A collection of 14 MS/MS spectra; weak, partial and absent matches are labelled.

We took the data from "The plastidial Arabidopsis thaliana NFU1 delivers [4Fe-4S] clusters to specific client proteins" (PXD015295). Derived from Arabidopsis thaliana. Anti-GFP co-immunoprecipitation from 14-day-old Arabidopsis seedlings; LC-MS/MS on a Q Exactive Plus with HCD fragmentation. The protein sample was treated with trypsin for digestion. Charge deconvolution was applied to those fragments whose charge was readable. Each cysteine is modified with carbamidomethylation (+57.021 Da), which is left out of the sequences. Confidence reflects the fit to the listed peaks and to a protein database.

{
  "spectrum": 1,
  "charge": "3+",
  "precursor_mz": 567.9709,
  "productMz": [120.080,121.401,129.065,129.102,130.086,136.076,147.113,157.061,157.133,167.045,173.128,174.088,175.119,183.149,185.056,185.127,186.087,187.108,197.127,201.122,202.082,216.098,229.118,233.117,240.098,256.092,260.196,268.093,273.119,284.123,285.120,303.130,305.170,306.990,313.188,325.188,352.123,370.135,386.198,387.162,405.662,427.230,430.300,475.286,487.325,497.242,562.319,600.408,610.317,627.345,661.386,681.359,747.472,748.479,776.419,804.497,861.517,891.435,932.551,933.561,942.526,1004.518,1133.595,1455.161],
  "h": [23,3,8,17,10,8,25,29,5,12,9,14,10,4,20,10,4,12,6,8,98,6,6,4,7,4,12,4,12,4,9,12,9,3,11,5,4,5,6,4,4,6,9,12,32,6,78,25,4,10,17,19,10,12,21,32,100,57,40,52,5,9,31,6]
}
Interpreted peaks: 147.11 -> y1 +K, 260.20 -> y2 +L, 475.29 -> y4 +SQ, 562.32 -> y5 +S, 661.39 -> y6 +V, 776.42 -> y7 +D, 891.44 -> y8 +D, 1004.52 -> y9 +I, 185.13 -> b2 +IA, 313.19 -> b3 +Q, 627.35 -> b6 +LNS, 129.10 -> y1-H2O, 130.09 -> y1-NH3, 610.32 -> b6-NH3, 681.36 -> b7-NH3, 157.13 -> a2, 273.12 -> int(NSA), 285.12 -> int(SSQ-H2O), 303.13 -> int(SSQ), 427.23 -> int(AQLN)
Best candidate: IAQLNSAIDDVSSQLK
Assignment confidence: 99%

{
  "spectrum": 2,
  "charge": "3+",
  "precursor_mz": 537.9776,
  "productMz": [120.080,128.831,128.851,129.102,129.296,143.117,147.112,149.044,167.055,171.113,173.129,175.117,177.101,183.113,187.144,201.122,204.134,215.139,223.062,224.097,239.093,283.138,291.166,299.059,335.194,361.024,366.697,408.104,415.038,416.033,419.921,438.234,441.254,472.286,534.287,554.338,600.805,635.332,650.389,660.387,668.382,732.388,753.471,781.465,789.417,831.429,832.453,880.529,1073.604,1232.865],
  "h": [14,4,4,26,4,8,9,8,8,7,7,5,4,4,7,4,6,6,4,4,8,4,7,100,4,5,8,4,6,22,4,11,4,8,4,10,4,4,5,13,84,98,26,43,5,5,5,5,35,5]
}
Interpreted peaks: 147.11 -> y1 +K, 534.29 -> y6, 635.33 -> y7 +T, 732.39 -> y8 +P, 366.70 -> y8^2, 441.25 -> b5, 554.34 -> b6 +L, 668.38 -> b7 +N, 781.47 -> b8 +I, 880.53 -> b9 +V, 129.10 -> y1-H2O, 201.12 -> y2-NH3, 177.10 -> b4-NH3^2, 753.47 -> a8
Best candidate: ARAAALNIVPTSTGAAK
Assignment confidence: 99%

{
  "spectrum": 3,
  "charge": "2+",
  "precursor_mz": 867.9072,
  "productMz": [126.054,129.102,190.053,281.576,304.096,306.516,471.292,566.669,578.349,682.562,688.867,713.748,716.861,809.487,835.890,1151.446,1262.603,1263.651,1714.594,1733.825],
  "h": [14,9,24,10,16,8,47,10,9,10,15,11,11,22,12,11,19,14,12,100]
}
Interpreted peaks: 471.29 -> y4, 809.49 -> y7 +PQL, 190.05 -> b1 +[+42.0106]-M[+15.9949], 304.10 -> b2 +N, 1151.45 -> b10, 129.10 -> y1-H2O
Best candidate: [+42.0106]-M[+15.9949]NPADSDHPQLPNIK
Assignment confidence: 90%

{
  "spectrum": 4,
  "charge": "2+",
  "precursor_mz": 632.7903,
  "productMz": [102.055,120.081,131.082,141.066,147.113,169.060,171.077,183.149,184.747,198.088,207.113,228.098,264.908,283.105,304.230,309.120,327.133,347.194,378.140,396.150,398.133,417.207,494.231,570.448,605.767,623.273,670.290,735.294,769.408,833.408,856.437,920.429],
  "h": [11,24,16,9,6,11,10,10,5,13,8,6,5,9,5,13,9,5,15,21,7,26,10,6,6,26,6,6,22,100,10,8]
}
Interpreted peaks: 147.11 -> y1 +K, 347.19 -> y3 +AE, 494.23 -> y4 +M[+15.9949], 623.27 -> y5 +E, 833.41 -> y7 +PI, 417.21 -> y7^2, 920.43 -> y8 +S, 769.41 -> y7-CH4SO, 856.44 -> y8-CH4SO, 169.06 -> b2-H2O, 327.13 -> b4-H2O, 102.06 -> a1
Best candidate: EGGTSPIEM[+15.9949]AEK
Assignment confidence: 99%

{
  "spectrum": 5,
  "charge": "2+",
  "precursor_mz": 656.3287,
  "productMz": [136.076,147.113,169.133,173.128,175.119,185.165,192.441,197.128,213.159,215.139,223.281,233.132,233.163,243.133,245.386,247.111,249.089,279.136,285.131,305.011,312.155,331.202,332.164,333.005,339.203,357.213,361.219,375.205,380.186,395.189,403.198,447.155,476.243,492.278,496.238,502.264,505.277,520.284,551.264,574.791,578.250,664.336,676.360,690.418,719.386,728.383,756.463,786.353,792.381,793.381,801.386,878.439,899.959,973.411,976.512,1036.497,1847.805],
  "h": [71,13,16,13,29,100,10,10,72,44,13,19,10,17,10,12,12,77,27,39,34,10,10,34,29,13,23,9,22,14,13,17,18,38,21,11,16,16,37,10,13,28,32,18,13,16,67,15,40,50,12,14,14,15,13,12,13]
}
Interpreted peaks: 279.14 -> y2 +M[+15.9949]L, 380.19 -> y3 +T, 792.38 -> y7, 213.16 -> b2 +VL, 357.21 -> b4 +GS, 520.28 -> b5 +Y, 215.14 -> y2-CH4SO, 578.25 -> y5-H2O, 728.38 -> y7-CH4SO, 339.20 -> b4-H2O, 502.26 -> b5-H2O, 185.17 -> a2, 492.28 -> a5, 312.16 -> int(PVD), 136.08 -> imm. Y
Best candidate: VLGSYPVDTTM[+15.9949]L
Assignment confidence: 90%

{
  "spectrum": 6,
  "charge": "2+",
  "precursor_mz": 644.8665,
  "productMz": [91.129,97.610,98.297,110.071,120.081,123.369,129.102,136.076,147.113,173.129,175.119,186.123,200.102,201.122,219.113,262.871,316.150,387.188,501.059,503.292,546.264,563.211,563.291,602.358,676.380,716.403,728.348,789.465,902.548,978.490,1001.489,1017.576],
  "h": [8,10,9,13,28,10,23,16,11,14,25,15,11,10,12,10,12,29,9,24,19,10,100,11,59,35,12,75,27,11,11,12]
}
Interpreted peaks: 175.12 -> y1 +R, 563.29 -> y4 +PYQ, 676.38 -> y5 +L, 789.47 -> y6 +L, 902.55 -> y7 +I, 1017.58 -> y8 +D, 387.19 -> b4, 546.26 -> y4-NH3, 173.13 -> int(SL-CO), 201.12 -> int(SL), 316.15 -> int(SLD), 136.08 -> imm. Y
Best candidate: ASLDILLPYQR
Assignment confidence: 99%

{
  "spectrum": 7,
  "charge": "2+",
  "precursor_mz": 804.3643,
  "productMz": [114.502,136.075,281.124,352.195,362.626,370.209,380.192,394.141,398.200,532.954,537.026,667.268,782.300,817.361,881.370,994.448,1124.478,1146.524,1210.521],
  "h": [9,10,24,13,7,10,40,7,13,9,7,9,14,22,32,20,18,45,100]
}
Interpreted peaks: 667.27 -> y5, 782.30 -> y6 +D, 881.37 -> y7 +V, 994.45 -> y8 +I, 1210.52 -> y10 +SE, 398.20 -> b5, 817.36 -> y7-CH4SO, 1146.52 -> y10-CH4SO, 281.12 -> b4-H2O, 380.19 -> b5-H2O, 370.21 -> a5
Best candidate: GGPSVSEIVDSM[+15.9949]EER
Assignment confidence: 90%

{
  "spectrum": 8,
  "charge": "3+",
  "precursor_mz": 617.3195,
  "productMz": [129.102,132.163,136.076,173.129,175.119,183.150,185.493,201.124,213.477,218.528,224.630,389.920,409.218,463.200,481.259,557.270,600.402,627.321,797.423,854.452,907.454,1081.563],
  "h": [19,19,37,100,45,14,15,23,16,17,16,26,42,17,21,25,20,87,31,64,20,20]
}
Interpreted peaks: 175.12 -> y1 +R, 409.22 -> y3 +YA, 627.32 -> y5 +FA, 797.42 -> y7 +GI, 854.45 -> y8 +G, 201.12 -> b2 +SI, 907.45 -> b10-H2O, 173.13 -> a2, 136.08 -> imm. Y
Best candidate: SIGDAGPVIDAGGIFAYAR
Assignment confidence: 90%

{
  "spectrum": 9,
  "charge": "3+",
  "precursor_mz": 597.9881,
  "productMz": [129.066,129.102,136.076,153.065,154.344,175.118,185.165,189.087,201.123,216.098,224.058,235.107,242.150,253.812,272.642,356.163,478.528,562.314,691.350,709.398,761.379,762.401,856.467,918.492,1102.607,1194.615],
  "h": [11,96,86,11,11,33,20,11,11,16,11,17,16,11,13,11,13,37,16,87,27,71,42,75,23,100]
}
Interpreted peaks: 562.31 -> y5, 691.35 -> y6 +E, 762.40 -> y7 +A, 918.49 -> y9 +GV, 1102.61 -> y11 +AL, 189.09 -> b2 +TS, 761.38 -> b7, 129.10 -> y1-H2O, 201.12 -> y2-NH3, 856.47 -> b8-H2O, 242.15 -> int(ALG)
Best candidate: TSM[+15.9949]LLQALGVAESEKAK
Assignment confidence: 90%

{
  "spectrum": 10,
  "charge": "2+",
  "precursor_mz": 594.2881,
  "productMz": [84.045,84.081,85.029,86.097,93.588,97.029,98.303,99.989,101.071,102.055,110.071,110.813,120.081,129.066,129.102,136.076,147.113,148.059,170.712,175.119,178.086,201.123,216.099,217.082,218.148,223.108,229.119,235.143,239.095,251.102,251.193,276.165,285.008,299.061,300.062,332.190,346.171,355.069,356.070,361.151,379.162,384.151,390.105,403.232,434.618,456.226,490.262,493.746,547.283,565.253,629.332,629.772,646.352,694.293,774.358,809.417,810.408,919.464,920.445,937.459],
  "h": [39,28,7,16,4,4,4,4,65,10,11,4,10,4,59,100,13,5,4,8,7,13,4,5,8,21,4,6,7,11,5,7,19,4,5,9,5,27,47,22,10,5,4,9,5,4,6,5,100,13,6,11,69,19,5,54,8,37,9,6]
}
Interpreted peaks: 147.11 -> y1 +K, 218.15 -> y2 +A, 332.19 -> y3 +N, 403.23 -> y4 +A, 490.26 -> y5 +S, 547.28 -> y6 +G, 646.35 -> y7 +V, 809.42 -> y8 +Y, 937.46 -> y9 +Q, 251.10 -> b2 +YS, 379.16 -> b3 +Q, 129.10 -> y1-H2O, 201.12 -> y2-NH3, 629.33 -> y7-NH3, 919.46 -> y9-H2O, 920.45 -> y9-NH3, 361.15 -> b3-H2O, 223.11 -> a2, 216.10 -> int(SQ), 84.05 -> imm. Q-NH3, 84.08 -> imm. K-NH3, 101.07 -> imm. Q, 136.08 -> imm. Y
Best candidate: YSQYVGSANAK
Assignment confidence: 99%

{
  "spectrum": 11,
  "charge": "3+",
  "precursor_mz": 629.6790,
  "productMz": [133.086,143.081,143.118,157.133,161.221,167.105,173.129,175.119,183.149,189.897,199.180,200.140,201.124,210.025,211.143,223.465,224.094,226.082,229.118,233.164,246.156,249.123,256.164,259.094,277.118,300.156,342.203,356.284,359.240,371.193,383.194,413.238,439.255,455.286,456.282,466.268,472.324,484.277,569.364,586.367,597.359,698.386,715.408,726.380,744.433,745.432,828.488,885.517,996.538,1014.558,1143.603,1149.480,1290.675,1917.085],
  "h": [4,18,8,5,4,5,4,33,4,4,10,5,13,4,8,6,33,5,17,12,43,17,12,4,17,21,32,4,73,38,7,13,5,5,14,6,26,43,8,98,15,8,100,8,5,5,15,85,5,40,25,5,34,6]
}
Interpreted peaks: 175.12 -> y1 +R, 246.16 -> y2 +A, 359.24 -> y3 +I, 472.32 -> y4 +I, 586.37 -> y5 +N, 715.41 -> y6 +E, 828.49 -> y7 +L, 885.52 -> y8 +G, 1014.56 -> y9 +E, 1143.60 -> y10 +E, 1290.68 -> y11 +F, 143.08 -> b2 +AA, 256.16 -> b3 +L, 371.19 -> b4 +D, 484.28 -> b5 +L, 597.36 -> b6 +I, 744.43 -> b7 +F, 698.39 -> y6-NH3, 996.54 -> y9-H2O, 466.27 -> b5-H2O, 456.28 -> a5, 569.36 -> a6, 201.12 -> int(LD-CO), 229.12 -> int(LD), 249.12 -> int(FE-CO), 259.09 -> int(EE), 277.12 -> int(FE), 300.16 -> int(ALD), 342.20 -> int(LDL), 413.24 -> int(ALDL), 455.29 -> int(LDLI)
Best candidate: AALDLIFEEGLENIIAR
Assignment confidence: 99%

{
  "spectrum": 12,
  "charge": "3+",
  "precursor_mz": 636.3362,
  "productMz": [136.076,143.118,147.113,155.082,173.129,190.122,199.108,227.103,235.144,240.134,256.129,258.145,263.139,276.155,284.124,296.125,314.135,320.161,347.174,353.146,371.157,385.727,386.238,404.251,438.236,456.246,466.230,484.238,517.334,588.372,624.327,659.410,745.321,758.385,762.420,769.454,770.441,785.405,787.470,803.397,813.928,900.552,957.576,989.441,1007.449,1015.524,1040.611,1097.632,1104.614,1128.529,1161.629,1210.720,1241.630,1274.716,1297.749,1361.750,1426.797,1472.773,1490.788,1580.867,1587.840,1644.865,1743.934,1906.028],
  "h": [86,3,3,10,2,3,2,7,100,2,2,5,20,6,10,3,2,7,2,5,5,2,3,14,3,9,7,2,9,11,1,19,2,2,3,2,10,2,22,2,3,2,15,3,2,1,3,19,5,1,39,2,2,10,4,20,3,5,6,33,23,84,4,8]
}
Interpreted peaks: 147.11 -> y1 +K, 276.16 -> y2 +E, 404.25 -> y3 +K, 517.33 -> y4 +I, 588.37 -> y5 +A, 659.41 -> y6 +A, 787.47 -> y7 +Q, 900.55 -> y8 +I, 957.58 -> y9 +G, 1104.61 -> y10 +M[+15.9949], 1161.63 -> y11 +G, 1274.72 -> y12 +I, 1361.75 -> y13 +S, 1490.79 -> y14 +E, 1587.84 -> y15 +P, 1644.87 -> y16 +G, 1743.93 -> y17 +V, 263.14 -> b2 +YV, 320.16 -> b3 +G, 803.40 -> b8, 1007.45 -> b10 +M[+15.9949]G, 258.15 -> y2-H2O, 386.24 -> y3-H2O, 769.45 -> y7-H2O, 770.44 -> y7-NH3, 385.73 -> y7-NH3^2, 1040.61 -> y10-CH4SO, 1097.63 -> y11-CH4SO, 1210.72 -> y12-CH4SO, 1297.75 -> y13-CH4SO, 1426.80 -> y14-CH4SO, 1472.77 -> y14-H2O, 1580.87 -> y16-CH4SO, 813.93 -> y16-H2O^2, 989.44 -> b10-H2O, 235.14 -> a2, 155.08 -> int(GP), 199.11 -> int(PE-CO), 227.10 -> int(PE), 284.12 -> int(GPE), 296.13 -> int(PES-H2O), 314.14 -> int(PES), 371.16 -> int(GPES), 484.24 -> int(PESIG), 136.08 -> imm. Y
Best candidate: YVGPESIGM[+15.9949]GIQAAIKEK
Assignment confidence: 99%

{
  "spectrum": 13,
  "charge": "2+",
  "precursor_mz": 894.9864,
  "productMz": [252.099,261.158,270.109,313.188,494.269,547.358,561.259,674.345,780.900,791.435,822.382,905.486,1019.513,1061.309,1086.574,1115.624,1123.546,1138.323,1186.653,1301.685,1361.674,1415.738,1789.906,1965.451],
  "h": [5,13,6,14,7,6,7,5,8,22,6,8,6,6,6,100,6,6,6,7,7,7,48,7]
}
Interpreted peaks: 494.27 -> y4, 791.44 -> y7 +PSI, 905.49 -> y8 +N, 1115.62 -> y10 +PL, 1186.65 -> y11 +A, 1415.74 -> y13 +DN, 261.16 -> b2 +LF, 674.35 -> b6
Best candidate: LFIDNAPLNPSIATFR
Assignment confidence: 90%

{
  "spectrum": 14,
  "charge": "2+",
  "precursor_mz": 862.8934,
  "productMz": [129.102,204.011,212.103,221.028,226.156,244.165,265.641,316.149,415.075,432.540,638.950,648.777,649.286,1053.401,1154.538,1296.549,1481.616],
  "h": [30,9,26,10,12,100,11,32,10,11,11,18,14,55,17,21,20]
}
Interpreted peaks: 244.17 -> y2 +PK, 1296.55 -> y11, 648.78 -> y11^2, 316.15 -> b3 +SDI, 1481.62 -> b13, 129.10 -> y1-H2O, 226.16 -> y2-H2O
Best candidate: SDILPHCEEDAVDPK
Assignment confidence: 60%
Competing matches: anything else (40%)